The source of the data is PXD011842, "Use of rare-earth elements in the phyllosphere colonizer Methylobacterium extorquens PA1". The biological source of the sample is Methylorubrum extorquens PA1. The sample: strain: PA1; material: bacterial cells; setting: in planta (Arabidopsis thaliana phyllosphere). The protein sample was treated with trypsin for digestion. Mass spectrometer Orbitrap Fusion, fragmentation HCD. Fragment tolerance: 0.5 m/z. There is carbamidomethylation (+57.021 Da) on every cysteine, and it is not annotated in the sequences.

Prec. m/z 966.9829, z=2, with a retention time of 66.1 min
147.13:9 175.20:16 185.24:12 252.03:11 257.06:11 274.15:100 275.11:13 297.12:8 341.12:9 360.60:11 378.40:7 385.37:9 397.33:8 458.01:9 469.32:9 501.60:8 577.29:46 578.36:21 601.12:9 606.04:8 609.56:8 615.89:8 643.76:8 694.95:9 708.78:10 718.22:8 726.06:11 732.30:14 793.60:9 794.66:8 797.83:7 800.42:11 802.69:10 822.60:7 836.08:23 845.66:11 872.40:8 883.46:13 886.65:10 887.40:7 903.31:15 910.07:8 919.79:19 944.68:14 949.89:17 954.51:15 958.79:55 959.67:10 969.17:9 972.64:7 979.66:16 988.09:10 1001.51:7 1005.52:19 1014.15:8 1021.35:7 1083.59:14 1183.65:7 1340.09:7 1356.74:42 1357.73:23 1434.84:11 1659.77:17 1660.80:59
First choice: RGLSFGIPGEQVDGMDVR
Posterior probability: 60%
Next best: none
Precursor neutral mass: 1931.951 Da
Labelled peaks: {"y2": 274.15, "y5": 577.29, "b13": 1356.74, "b13 M+1": 1357.73, "y5 M+1": 578.36, "b16": 1659.77, "y1": 175.20, "a8": 800.42, "b4-NH3": 397.33}